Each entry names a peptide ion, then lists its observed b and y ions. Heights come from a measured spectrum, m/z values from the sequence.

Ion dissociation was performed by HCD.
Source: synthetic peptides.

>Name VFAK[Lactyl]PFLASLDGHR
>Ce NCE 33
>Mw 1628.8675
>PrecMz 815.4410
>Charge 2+
mass|intensity|assignment
175.119|6|y1
247.144|17|b2
318.181|6|b3
369.199|20|y3
484.226|3|y4
518.297|3|b4
556.796|5|y10++
597.310|2|y5
656.854|2|y11++
684.342|7|y6
755.379|10|y7
868.464|7|y8
1015.532|6|y9
1112.585|100|y10
1312.701|4|y11
1383.738|6|y12
$$$$

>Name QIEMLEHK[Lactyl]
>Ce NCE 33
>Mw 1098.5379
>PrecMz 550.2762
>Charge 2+
mass|intensity|assignment
110.071|41|H immonium
242.150|71|b2
356.193|100|y2
371.193|12|b3
485.235|76|y3
502.233|18|b4
$$$$

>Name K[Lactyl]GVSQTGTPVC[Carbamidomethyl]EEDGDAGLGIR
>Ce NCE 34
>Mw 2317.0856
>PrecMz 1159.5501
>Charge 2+
mass|intensity|assignment
175.119|29|y1
258.145|58|b2
345.224|15|y3
357.213|76|b3
444.245|15|b4
458.309|6|y4
515.330|12|y5
572.304|8|b5
586.367|100|y6
673.352|5|b6
758.416|99|y8
873.442|18|y9
1002.485|25|y10
1030.981|25|y20++
1131.528|13|y11
1645.749|11|y16
$$$$

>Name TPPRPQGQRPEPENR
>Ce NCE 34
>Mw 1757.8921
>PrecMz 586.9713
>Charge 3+
mass|intensity|assignment
175.119|47|y1
199.108|27|b2
289.162|93|y2
452.262|9|b4
509.781|62|b9++
515.257|79|y4
622.828|41|b11++
654.326|57|y11++
735.876|100|b13++
741.353|63|y6
780.903|15|y13++
792.898|31|b14++
$$$$